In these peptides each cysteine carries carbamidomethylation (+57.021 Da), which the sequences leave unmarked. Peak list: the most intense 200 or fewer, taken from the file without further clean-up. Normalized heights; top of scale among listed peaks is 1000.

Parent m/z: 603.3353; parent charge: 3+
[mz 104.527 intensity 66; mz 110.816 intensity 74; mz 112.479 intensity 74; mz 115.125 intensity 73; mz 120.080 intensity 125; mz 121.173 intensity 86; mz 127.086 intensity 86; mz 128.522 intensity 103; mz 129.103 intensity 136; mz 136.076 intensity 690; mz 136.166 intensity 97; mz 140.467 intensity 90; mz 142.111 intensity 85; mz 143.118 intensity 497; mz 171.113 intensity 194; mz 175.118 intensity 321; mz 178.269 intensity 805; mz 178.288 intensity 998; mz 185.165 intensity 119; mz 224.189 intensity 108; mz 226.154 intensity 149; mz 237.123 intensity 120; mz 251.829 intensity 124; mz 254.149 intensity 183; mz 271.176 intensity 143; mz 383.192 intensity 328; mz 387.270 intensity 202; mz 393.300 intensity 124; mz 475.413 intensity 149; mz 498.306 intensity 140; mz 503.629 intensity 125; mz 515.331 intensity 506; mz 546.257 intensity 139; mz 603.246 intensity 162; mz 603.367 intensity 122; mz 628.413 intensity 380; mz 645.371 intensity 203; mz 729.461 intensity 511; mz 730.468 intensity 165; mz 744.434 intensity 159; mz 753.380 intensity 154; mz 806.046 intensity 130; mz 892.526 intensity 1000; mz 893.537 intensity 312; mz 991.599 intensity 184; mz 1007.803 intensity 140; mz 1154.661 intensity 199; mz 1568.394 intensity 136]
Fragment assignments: 175.118 y1+ +R, 387.270 y3+ +VL, 515.331 y4+ +Q, 628.413 y5+ +I, 729.461 y6+ +T, 892.526 y7+ +Y, 991.599 y8+ +V, 1154.661 y9+ +Y, 171.113 b2+ +GL, 271.176 y2-NH3+, 498.306 y4-NH3+, 254.149 b3-H2O+, 143.118 a2+, 383.192 int. PGVE, 546.257 int. PGVEY, 136.076 imm(Y), 730.468 y6+ iso1, 893.537 y7+ iso1
Top candidate: GLTPGVEYVYTIQVLR
Confidence in the match: 99%
Theoretical neutral mass: 1806.9880 Da; Share of listed intensity explained: 54%; Cleavages seen: 9 of 15; From protein: Fibronectin (FN1, P02751); Protein positions: 1142-1157; Taxon: Homo sapiens; Neutral mass: 1806.984 Da; Peptide ends: one end was not made by the enzyme

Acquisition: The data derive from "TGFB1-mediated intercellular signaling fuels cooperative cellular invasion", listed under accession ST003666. The sample is from Homo sapiens. Conditions of this sample: material: conditioned medium; strain: leader subpopulation. Peptides were generated by digestion with trypsin. Instrument: Thermo Orbitrap Fusion Lumos Tribrid (fragmentation by HCD).